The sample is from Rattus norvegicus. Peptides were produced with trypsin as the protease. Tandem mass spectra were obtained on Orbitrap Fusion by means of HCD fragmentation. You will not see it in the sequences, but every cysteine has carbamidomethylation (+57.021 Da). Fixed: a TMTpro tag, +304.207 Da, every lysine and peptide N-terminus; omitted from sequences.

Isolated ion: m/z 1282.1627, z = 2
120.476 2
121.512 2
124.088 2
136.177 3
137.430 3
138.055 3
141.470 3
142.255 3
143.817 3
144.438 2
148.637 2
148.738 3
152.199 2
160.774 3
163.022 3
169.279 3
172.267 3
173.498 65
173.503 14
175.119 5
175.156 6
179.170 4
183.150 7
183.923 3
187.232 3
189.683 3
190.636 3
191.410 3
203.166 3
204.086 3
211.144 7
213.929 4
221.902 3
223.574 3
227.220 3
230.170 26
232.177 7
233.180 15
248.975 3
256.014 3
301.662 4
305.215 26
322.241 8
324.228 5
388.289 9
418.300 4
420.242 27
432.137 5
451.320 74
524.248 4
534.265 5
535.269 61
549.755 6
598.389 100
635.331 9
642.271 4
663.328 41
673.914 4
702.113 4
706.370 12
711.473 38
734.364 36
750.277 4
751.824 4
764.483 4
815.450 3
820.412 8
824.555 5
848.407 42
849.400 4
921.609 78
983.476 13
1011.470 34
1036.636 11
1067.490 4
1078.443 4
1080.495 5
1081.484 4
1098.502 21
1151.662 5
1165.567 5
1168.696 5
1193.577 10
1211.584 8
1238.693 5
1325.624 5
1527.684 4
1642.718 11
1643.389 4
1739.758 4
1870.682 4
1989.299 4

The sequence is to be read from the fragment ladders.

The uncharged mass of the precursor at m/z 1282.1627 (2+) is 2562.311 Da.

y ions, from the C-terminus, starting at water plus a proton (19.018):
y1 451.320: +432.302 = K(+304.21)
y2 598.389: +147.069 = F
y3 711.473: +113.084 = L/I
y4 824.555: +113.082 = L/I
y5 921.609: +97.054 = P
y6 1036.636: +115.027 = D
y7 1151.662: +115.026 = D
y8 1238.693: +87.031 = S
The whole peptide (MH+) lies 1324.63 above the last y ion, matching an unresolved gap

Starting from a proton (1.007), the b series reads from the N-terminus:
b1 420.242: +419.235 = D with the terminal +304.21
b2 535.269: +115.027 = D
b3 663.328: +128.059 = Q
b4 734.364: +71.036 = A
b5 848.407: +114.043 = N
b6 1011.470: +163.063 = Y
b7 1098.502: +87.032 = S
b8 1211.584: +113.082 = L/I
b9 1325.624: +114.040 = N
b11 1527.684: +202.060 = possibly A + M, or D + S
b12 1642.718: +115.034 = D
b13 1739.758: +97.040 = P

This spectrum was matched to DDQANYSLNSDDPLIFK, which has a computed mass of 2562.310 Da. The mass differences alone cannot distinguish L from I.

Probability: 99%
Explained peaks: int. PL-CO (183.150), int. PL (211.144), intact tag (305.215), int. PLI (324.228), b1 (420.242), int. NSDD (432.137), y1 (451.320), b2 (535.269), y2 (598.389), a3 (635.331), b3 (663.328), a4 (706.370), y3 (711.473), b4 (734.364), a5 (820.412), y4 (824.555), b5 (848.407), y5 (921.609), a6 (983.476), b6 (1011.470), y6 (1036.636), b7-H2O (1080.495), b7-NH3 (1081.484), b7 (1098.502), y7 (1151.662), b8-H2O (1193.577), b8 (1211.584), y8 (1238.693), b9 (1325.624), b11 (1527.684), b12 (1642.718), b13 (1739.758)